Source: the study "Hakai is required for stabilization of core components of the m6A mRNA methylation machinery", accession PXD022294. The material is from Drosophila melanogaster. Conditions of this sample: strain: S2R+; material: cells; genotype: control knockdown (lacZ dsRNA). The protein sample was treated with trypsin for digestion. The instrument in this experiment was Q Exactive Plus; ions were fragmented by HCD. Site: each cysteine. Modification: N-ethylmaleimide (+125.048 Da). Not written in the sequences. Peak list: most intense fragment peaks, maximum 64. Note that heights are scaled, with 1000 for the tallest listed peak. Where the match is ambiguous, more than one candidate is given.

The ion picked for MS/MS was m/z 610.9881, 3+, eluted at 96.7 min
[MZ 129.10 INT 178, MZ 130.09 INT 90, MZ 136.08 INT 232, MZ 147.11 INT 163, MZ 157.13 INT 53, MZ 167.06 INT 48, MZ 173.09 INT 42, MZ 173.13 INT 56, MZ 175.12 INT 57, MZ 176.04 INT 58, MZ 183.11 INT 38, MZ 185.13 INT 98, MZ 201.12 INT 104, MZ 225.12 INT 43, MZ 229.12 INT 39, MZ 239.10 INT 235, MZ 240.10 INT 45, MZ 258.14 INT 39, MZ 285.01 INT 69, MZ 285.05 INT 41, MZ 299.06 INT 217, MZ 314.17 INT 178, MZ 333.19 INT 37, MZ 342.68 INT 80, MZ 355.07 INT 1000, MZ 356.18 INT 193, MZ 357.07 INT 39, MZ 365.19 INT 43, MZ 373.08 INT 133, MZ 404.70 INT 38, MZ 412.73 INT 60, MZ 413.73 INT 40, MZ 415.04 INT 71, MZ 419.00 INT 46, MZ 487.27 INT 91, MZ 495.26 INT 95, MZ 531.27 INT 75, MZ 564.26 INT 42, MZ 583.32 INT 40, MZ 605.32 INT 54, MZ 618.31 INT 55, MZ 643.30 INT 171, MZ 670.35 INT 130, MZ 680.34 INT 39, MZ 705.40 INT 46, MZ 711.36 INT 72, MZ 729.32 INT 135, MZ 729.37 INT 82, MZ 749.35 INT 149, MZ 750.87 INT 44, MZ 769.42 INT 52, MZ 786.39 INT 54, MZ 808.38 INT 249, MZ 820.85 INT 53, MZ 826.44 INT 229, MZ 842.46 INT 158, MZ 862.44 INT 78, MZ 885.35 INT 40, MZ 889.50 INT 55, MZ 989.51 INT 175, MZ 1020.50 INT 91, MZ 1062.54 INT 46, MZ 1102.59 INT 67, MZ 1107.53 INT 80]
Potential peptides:
* M(ox)LRNPTLYGVSHDAIK	0.99
Modified residues: oxidation on M1 | Formula: C80H131N23O24S | Monoisotopic mass: 1829.9458 Da | Error: -1.8 ppm | Matched intensity: 35% | Bonds covered: 10 of 15 | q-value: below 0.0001 | Protein's organism: Drosophila melanogaster | Order taken from the database: M1-N4, P5-T6, H12-D13
Ion assignments: y1-H2O = 129.10; y1-NH3 = 130.09; Imm-Y = 136.08; y1 = 147.11; b6-H2O²⁺ = 356.18; b6²⁺ = 365.19; b7-H2O²⁺ = 412.73; y8²⁺ = 413.73; y9²⁺ = 495.26; b4 = 531.27; y5 = 583.32; y6 = 670.35; b6-H2O = 711.36; b6 = 729.37; b13²⁺ = 750.87; y7 = 769.42; b14²⁺ = 786.39; y8 = 826.44; b7 = 842.46; y9 = 989.51; b9 = 1062.54; y10 = 1102.59